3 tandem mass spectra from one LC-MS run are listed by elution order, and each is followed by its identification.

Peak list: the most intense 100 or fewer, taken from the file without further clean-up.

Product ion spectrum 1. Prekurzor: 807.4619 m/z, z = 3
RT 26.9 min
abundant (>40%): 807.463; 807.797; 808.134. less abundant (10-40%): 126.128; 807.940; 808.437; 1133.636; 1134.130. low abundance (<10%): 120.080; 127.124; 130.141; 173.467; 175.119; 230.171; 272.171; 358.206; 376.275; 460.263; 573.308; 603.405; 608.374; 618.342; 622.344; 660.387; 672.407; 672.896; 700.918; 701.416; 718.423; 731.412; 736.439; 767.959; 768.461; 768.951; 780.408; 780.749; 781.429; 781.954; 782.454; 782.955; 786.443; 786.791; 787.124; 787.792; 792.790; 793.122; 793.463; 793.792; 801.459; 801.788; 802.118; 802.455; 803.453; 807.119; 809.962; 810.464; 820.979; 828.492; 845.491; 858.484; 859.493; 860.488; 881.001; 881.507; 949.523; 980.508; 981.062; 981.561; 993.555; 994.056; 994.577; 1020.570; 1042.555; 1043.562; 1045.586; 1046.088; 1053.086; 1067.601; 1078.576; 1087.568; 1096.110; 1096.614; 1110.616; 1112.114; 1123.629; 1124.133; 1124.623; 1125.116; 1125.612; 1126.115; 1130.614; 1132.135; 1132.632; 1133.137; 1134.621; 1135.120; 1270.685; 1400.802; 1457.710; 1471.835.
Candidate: (tmt)-TEGTIAFAGQK(tmt)PTPQFLR
How sure: high
Modified residues: a TMT 6/10/11-plex tag on the N-terminus and a TMT 6/10/11-plex tag on K11
Monoisotopic mass: 2419.3629 Da
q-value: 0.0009
Neutral mass: 2419.364 Da
Peaks accounted for:
y1 +R 175.119
y5 660.387
y7 +PT 858.484
y8^2 +K(tmt) 608.374
y9^2 +Q 672.407
y10 +G 1400.802
y10^2 700.918
y11 +A 1471.835
y11^2 736.439
y12^2 +F 809.962
y13^2 +A 845.491
y16^2 +GTI 981.062
y17^2 +E 1045.586
b2 +(tmt)-TE 460.263
b4 +GT 618.342
b5 +I 731.412
b7 +AF 949.523
b8 +A 1020.570
b11^2 +GQK(tmt) 781.954
b13^2 +PT 881.001
b15^2 +PQ 993.555
b17^2 +FL 1123.629
precursor-H2O^3 801.459
precursor-NH3^3 801.788
precursor^3 807.463
imm F 120.080
tag ion 230.171
tag reporter 126.128
tag reporter 127.124
tag reporter 130.141
y10^2 M+1 701.416
b11^2 M+1 782.454
b11^2 M+2 782.955
precursor-NH3^3 M+1 802.118
precursor-NH3^3 M+2 802.455
precursor^3 M+1 807.797
precursor^3 M+2 808.134
y12^2 M+1 810.464
y7 M+1 859.493
b13^2 M+1 881.507
y16^2 M+1 981.561
b15^2 M+1 994.056
y17^2 M+1 1046.088
b17^2 M+1 1124.133

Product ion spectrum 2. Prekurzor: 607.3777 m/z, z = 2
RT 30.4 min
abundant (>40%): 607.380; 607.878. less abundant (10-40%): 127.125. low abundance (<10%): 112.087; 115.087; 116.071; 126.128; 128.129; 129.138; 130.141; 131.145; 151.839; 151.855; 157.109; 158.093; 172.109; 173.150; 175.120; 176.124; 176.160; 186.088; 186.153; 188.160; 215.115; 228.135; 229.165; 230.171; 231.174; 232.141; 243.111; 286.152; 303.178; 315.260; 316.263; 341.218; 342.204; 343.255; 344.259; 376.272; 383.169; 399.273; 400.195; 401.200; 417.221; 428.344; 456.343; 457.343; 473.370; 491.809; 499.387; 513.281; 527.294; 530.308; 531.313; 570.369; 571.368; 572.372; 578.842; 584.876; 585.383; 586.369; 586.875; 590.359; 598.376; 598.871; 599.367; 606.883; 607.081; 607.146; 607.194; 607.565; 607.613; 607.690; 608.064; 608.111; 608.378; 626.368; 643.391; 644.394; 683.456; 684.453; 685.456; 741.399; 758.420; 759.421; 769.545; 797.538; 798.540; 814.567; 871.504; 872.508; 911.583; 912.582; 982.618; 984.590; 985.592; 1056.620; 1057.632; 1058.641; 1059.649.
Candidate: (tmt)-LIDLINAGR
How sure: high
Modified residues: a TMT 6/10/11-plex tag on the N-terminus
Monoisotopic mass: 1212.7393 Da
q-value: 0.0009
Neutral mass: 1212.741 Da
Peaks accounted for:
y1 +R 175.120
y2 +G 232.141
y3 +A 303.178
y4 +N 417.221
y5 +I 530.308
y6 +L 643.391
y7 +D 758.420
y8 +I 871.504
b1 +(tmt)-L 343.255
b2 +I 456.343
b3 +D 571.368
b4 +L 684.453
b5 +I 797.538
b6 +N 911.583
b7 +A 982.618
y1-H2O 157.109
y1-NH3 158.093
y2-NH3 215.115
y3-NH3 286.152
y4-NH3 400.195
y5-NH3 513.281
y6-NH3 626.368
y7-NH3 741.399
a1 315.260
a2 428.344
a5 769.545
precursor-H2O^2 598.376
precursor-NH3^2 598.871
precursor^2 607.380
int. NA 186.088
int. IN 228.135
int. NAG 243.111
int. LIN 341.218
int. IDL 342.204
imm R-NH3 112.087
tag ion 230.171
tag reporter 126.128
tag reporter 127.125
tag reporter 128.129
tag reporter 129.138
tag reporter 130.141
tag reporter 131.145
y1 M+1 176.124
tag ion M+1 231.174
a1 M+1 316.263
b1 M+1 344.259
y4-NH3 M+1 401.200
b2 M+1 457.343
y5 M+1 531.313
b3 M+1 572.372
y6 M+1 644.394
b4 M+1 685.456
y7 M+1 759.421
b5 M+1 798.540
y8 M+1 872.508
b6 M+1 912.582

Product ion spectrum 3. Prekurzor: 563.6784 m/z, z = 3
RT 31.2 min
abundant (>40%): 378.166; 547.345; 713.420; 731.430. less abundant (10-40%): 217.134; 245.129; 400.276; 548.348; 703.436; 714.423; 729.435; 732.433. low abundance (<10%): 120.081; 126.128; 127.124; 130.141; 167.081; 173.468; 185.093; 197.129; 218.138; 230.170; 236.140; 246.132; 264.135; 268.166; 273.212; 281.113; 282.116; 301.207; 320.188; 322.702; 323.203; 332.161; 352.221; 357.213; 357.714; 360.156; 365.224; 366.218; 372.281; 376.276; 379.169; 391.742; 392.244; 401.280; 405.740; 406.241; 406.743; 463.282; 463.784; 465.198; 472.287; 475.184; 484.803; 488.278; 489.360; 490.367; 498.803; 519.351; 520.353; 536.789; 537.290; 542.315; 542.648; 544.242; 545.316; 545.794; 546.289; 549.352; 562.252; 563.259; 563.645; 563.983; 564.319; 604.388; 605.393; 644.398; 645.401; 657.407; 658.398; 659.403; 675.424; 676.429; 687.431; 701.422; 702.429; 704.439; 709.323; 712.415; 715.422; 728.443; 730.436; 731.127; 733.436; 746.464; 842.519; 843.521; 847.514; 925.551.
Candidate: (tmt)-EVSLALTAADLK(tmt)
How sure: fairly high
Modified residues: a TMT 6/10/11-plex tag on the N-terminus and a TMT 6/10/11-plex tag on K12
Monoisotopic mass: 1688.0126 Da
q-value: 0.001
Neutral mass: 1688.013 Da
Peaks accounted for:
y1 +K(tmt) 376.276
y2 +L 489.360
y3 +D 604.388
y4 +A 675.424
y5 +A 746.464
y6 +T 847.514
b3 +(tmt)-EVS 545.316
b4 +L 658.398
b5 +A 729.435
b6 +L 842.519
y5-NH3^2 365.224
y7-NH3^2 472.287
b7-H2O 925.551
tag ion 230.170
tag reporter 126.128
tag reporter 127.124
tag reporter 130.141
y2 M+1 490.367
y3 M+1 605.393
b4 M+1 659.403
y4 M+1 676.429
b5 M+1 730.436
b6 M+1 843.521

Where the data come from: Source organism: Chlamydomonas reinhardtii. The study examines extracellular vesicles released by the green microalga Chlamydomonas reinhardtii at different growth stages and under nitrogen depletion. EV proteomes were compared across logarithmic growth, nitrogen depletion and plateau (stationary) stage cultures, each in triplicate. The sample was digested using trypsin. MS/MS on Orbitrap Fusion, fragmentation by HCD.